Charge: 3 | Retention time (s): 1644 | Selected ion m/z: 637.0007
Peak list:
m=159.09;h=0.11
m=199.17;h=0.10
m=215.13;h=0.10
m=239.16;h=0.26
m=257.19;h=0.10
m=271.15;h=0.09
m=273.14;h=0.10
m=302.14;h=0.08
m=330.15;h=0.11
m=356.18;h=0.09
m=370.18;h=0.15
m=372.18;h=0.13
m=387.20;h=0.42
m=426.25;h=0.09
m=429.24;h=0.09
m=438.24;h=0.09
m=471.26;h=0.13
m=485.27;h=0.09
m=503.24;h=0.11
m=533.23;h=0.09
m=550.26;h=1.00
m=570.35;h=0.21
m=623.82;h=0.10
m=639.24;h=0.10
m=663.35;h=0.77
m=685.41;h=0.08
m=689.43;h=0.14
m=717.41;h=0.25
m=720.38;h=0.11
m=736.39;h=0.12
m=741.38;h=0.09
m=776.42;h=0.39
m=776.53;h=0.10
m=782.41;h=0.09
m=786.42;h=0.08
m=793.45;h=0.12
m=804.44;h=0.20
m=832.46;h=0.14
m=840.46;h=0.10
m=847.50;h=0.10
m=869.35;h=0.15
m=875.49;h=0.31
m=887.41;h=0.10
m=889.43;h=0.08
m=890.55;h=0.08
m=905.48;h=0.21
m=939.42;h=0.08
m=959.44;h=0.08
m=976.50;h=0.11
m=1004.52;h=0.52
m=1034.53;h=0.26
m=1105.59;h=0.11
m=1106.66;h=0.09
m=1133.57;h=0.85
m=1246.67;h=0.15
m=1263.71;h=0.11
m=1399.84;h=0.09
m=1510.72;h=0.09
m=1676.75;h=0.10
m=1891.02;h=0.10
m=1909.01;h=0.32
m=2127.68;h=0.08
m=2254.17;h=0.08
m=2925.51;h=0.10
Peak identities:
y4 550.26
b10 1133.57
y5 663.35
b9 1004.52
y3 387.20
y6 776.42
parent 1909.01
b8 875.49
y8 1034.53
b6 717.41
b5 570.35
y7 905.48
b7 804.44
b11 1246.67
y3-NH3 370.18
internal EEL 372.18
b4 471.26
a8 847.50
b11 2+ 623.82
b8 2+ 438.24
y4-NH3 533.23
b8-H2O 2+ 429.24
b7-H2O 786.42
Top candidate: RSQVVFSAEELIYPDR (0.99)
PTMs: none | Share of listed intensity explained: 62% | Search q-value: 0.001 | Source protein: Procollagen-lysine,2-oxoglutarate 5-dioxygenase 1 (PLOD1, Q02809) | Taxon: Homo sapiens | Order taken from the database: R1-V4, P14-R16

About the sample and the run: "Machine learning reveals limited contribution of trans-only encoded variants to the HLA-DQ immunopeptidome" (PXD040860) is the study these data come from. Species sampled: Homo sapiens. Experimental condition: run type: fraction series; strain: IHW09075; material: HLA-homozygous B lymphoblastoid cells; medium: RPMI with 15% fetal bovine serum and sodium pyruvate; extract: HLA-DQ-bound peptides (SPVL3 antibody affinity eluate); fraction: RP-HPLC fraction 23. Measurement was carried out with no protease digestion. Spectrometer: TripleTOF 5600.